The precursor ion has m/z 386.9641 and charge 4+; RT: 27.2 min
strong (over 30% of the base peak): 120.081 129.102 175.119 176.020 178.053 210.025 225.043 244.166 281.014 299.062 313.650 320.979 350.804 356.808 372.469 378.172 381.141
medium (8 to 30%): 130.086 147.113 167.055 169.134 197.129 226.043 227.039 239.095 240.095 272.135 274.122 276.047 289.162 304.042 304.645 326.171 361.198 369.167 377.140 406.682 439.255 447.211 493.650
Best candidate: LPLDINPVVHPHGH 40%
Peak identities:
m/z 447.21: y4
m/z 439.26: b4

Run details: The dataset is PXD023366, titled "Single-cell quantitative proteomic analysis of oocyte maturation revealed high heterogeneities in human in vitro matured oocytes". organism=Homo sapiens. Sample conditions: material: oocyte (single cell); time: metaphase II; treatment: in vitro maturation. Digestion: trypsin. Instrument and fragmentation method: Q Exactive HF, HCD.